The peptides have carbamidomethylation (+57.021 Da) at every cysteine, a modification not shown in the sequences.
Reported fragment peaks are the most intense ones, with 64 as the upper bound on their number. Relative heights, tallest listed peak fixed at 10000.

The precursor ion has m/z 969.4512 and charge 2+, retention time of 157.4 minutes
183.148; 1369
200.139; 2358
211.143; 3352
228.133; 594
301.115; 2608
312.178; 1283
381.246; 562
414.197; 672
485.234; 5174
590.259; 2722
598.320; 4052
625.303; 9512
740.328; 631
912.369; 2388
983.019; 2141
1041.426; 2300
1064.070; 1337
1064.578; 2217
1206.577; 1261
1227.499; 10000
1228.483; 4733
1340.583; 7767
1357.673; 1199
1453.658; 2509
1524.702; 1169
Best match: GDQLAIIWEGDDPSEHR
Assignment confidence: very strong, 99%
Other possibilities: none found
PTMs: none; Calculated mass: 1936.8915 Da; Error: -1.9 ppm; Intensity explained: 68%; Cleavages seen: 10 of 16; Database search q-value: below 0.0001; Species: Pseudomonas putida; Neutral mass: 1936.888 Da
Identified fragments:
183.148; 1369 <none>
200.139; 2358 <none>
211.143; 3352 <none>
228.133; 594 <none>
301.115; 2608 <b3>
312.178; 1283 <y2>
381.246; 562 <none>
414.197; 672 <b4>
485.234; 5174 <b5>
590.259; 2722 <none>
598.320; 4052 <b6>
625.303; 9512 <y5>
740.328; 631 <y6>
912.369; 2388 <y8>
983.019; 2141 <none>
1041.426; 2300 <y9>
1064.070; 1337 <none>
1064.578; 2217 <none>
1206.577; 1261 <none>
1227.499; 10000 <y10>
1228.483; 4733 <none>
1340.583; 7767 <y11>
1357.673; 1199 <none>
1453.658; 2509 <y12>
1524.702; 1169 <y13>

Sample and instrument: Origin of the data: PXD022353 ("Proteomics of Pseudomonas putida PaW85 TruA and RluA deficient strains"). Organism: Pseudomonas putida KT2440. Protein cleavage by trypsin. The instrument was LTQ Orbitrap XL.